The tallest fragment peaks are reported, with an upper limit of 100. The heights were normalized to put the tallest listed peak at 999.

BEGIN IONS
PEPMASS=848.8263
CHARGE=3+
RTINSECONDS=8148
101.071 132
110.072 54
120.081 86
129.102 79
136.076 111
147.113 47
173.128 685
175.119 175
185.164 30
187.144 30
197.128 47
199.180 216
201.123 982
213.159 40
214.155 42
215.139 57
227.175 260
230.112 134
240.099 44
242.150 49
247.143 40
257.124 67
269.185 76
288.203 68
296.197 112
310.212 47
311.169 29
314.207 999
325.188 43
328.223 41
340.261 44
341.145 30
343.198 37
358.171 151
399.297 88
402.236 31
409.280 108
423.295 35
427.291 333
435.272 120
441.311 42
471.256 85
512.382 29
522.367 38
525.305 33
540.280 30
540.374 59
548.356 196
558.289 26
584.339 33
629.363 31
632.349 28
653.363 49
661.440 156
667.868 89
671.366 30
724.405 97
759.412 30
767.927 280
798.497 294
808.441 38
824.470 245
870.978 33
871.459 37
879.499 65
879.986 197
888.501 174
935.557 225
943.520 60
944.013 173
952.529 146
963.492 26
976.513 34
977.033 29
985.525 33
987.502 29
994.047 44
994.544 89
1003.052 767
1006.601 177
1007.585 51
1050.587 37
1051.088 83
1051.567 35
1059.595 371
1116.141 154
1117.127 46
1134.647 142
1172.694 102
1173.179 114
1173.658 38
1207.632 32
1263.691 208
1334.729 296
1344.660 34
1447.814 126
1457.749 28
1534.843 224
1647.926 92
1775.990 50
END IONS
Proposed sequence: TVLLITQQLSLAEQAHHILFLR [99%]
Calculated monoisotopic mass: 2543.4588 Da
Error: -0.7 ppm
Explained intensity: 88%
Bonds covered: 20 of 21
Source protein: Antigen peptide transporter 1 (Tap1, P21958)
Protein's organism: Mus musculus
Measured neutral mass: 2543.457 Da
Identified fragments: 314.207 b3; 201.123 b2; 1003.052 y17(2+); 173.128 a2; 1059.595 y18(2+); 427.291 b4; 1334.729 y11; 798.497 y6; 767.927 y13(2+); 227.175 internal-LL; 824.470 y14(2+); 935.557 y7; 1534.843 y13; 199.180 internal-LL-CO; 1263.691 y10; 879.986 y15-NH3(2+); 548.356 y4; 1006.601 y8; 175.119 y1; 888.501 y15(2+); 944.013 y16-NH3(2+); 661.440 y5; 1116.141 y19(2+); 358.171 internal-TQQ; 952.529 y16(2+); 1134.647 y9; 230.112 internal-TQ; 101.071 Q immonium; 1447.814 y12; 435.272 y3; 296.197 b3-H2O; 409.280 b4-H2O; 724.405 y12(2+); 1647.926 y14; 994.544 y17-NH3(2+); 667.868 y11(2+); 399.297 a4; 120.081 F immonium; 471.256 internal-ITQQ; 1051.088 y18-NH3(2+); 288.203 y2; 257.124 internal-QQ; 879.499 y15-H2O(2+); 943.520 y16-H2O(2+); 540.374 b5; 215.139 internal-IT; 110.072 H immonium; 1775.990 y15; 242.150 internal-QL; 310.212 internal-LIT-H2O; 197.128 internal-IT-H2O; 340.261 internal-LLI; 994.047 y17-H2O(2+); 325.188 internal-ITQ-H2O; 214.155 internal-QL-CO; 328.223 internal-LIT; 213.159 internal-VL; 522.367 b5-H2O; 1050.587 y18-H2O(2+); 343.198 internal-ITQ; 187.144 internal-IT-CO; 185.164 internal-VL-CO; 759.412 y13-NH3(2+); 512.382 a5; 632.349 y10(2+)

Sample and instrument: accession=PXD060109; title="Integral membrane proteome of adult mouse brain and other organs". Biological source: Mus musculus. Sample conditions: genotype: wild type; material: spleen; extract: integral membrane fraction (carbonate-extracted); time: adult. Enzymatic digestion was performed using trypsin.